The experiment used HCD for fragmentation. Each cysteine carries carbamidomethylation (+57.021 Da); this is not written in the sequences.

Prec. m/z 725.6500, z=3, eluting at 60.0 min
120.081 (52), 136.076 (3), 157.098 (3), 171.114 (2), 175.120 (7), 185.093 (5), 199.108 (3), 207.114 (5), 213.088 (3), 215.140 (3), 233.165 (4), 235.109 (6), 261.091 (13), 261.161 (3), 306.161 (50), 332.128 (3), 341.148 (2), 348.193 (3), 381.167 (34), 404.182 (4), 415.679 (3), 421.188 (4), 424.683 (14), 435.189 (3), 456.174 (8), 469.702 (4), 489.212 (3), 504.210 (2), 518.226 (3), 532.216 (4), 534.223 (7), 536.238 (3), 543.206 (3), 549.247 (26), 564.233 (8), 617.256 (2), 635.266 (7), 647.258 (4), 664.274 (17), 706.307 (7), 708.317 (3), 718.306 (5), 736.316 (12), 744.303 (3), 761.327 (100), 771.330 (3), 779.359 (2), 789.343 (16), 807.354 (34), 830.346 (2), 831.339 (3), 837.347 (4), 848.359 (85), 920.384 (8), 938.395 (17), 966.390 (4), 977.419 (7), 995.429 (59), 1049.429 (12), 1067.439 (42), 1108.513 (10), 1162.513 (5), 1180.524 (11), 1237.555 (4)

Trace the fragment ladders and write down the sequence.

Given a precursor m/z of 725.6500 and a charge of 3+, the neutral mass equals 2173.928 Da.

y ladder, starting at 19.018 for water plus a proton, read from the C-terminus:
y1 175.120: +156.102 = R
y2 306.161: +131.041 = M
y3 421.188: +115.027 = D
y4 549.247: +128.059 = Q
y5 664.274: +115.027 = D
y6 761.327: +97.053 = P
y7 848.359: +87.032 = S
y8 995.429: +147.070 = F
y9 1108.513: +113.084 = L/I
y10 1237.555: +129.042 = E
Whole peptide (MH+) minus the last y ion: 937.38 = a gap that this step does not resolve

From the N-terminus, the b series, with one proton (1.007) as its origin:
b2 199.108: +198.101 = a gap consistent with P + T
b ion 536.238: +337.130 = a gap that this step does not resolve
b ion 736.316: +200.078 = a gap consistent with A + E
b ion 807.354: +71.038 = A
b ion 938.395: +131.041 = M
b ion 1067.439: +129.044 = E
b ion 1180.524: +113.085 = L/I

Reading, N- to C-terminus: [198.101 Da][337.130 Da][200.078 Da]AMELFSPDQDMR (unresolved stretches are given as masses). Each L may be isoleucine.

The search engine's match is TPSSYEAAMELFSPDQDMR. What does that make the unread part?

198.101 Da is TP, whose residues add up to 198.100.
337.130 Da is SSY, whose residues add up to 337.127.
200.078 Da is EA, whose residues add up to 200.080.
The whole peptide comes to 2173.930 Da, against 2173.928 measured.

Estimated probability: 90%
Identified fragments: 120.081 = immonium F; 136.076 = immonium Y; 157.098 = int. PS-CO; 171.114 = a2+; 175.120 = y1+; 185.093 = int. PS; 199.108 = b2+; 207.114 = int. FS-CO; 213.088 = int. PD; 233.165 = int. LF-CO; 235.109 = int. FS; 261.091 = int. ME; 261.161 = int. LF; 306.161 = y2+; 332.128 = int. AME; 341.148 = int. PDQ; 348.193 = int. LFS; 381.167 = y6++; 415.679 = y7-H2O++; 421.188 = y3+; 424.683 = y7++; 435.189 = int. PSSY; 456.174 = int. PDQD; 489.212 = y8-H2O++; 518.226 = b5-H2O+; 532.216 = y4-NH3+; 536.238 = b5+; 549.247 = y4+; 564.233 = int. PSSYE; 635.266 = int. PSSYEA; 664.274 = y5+; 708.317 = a7+; 718.306 = b7-H2O+; 736.316 = b7+; 744.303 = y6-NH3+; 761.327 = y6+; 779.359 = a8+; 789.343 = b8-H2O+; 807.354 = b8+; 830.346 = y7-H2O+; 831.339 = y7-NH3+; 848.359 = y7+; 920.384 = b9-H2O+; 938.395 = b9+; 977.419 = y8-H2O+; 995.429 = y8+; 1049.429 = b10-H2O+; 1067.439 = b10+; 1108.513 = y9+; 1162.513 = b11-H2O+; 1180.524 = b11+; 1237.555 = y10+